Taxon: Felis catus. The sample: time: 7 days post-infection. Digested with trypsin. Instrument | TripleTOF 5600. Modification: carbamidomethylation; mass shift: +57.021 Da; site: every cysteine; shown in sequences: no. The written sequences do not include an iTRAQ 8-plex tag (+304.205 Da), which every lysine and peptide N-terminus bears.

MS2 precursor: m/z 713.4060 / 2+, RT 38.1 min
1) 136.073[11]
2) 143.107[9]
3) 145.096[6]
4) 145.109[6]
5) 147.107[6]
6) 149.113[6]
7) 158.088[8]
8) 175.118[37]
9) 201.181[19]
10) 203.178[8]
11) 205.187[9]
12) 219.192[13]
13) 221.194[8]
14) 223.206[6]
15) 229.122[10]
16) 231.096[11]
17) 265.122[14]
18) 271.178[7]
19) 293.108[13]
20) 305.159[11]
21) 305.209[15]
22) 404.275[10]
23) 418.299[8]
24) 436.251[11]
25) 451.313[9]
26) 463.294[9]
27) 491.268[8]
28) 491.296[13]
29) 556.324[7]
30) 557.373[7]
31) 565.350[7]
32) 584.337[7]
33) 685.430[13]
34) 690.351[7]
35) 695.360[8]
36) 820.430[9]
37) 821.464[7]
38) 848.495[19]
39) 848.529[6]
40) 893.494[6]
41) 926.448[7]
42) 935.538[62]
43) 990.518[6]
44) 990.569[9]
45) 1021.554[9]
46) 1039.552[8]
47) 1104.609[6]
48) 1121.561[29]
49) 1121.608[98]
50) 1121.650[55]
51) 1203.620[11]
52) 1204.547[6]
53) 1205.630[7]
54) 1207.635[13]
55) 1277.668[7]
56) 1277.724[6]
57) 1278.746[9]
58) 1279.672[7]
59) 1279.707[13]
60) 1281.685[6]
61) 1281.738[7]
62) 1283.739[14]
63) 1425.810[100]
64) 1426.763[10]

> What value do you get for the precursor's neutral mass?
The value is 1424.797 Da, the product of (m/z − 1.00728) and 2.

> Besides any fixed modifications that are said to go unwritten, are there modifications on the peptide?
None to report.

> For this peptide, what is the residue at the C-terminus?
Residue: arginine (R).

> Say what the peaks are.
y1 (175.118), y5 (557.373), y7 (685.430), y8 (848.495), y9 (935.538), b1 (491.296), b7 (1039.552), y2-NH3 (271.178), b7-H2O (1021.554), a1 (463.294), precursor (1425.810), whole tag (305.209)

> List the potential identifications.
WSYGAGIVLR
Conf.: 99%

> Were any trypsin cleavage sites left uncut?
No, none.

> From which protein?
POTRA domain-containing protein (SAMM50, A0ABI7YEQ9), residues 424 to 433.

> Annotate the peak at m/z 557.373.
Ion y5 is the peak at m/z 557.373: the last 5 residues (GIVLR), charge 1+.

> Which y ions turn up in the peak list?
y1, y5, y7, y8 and y9.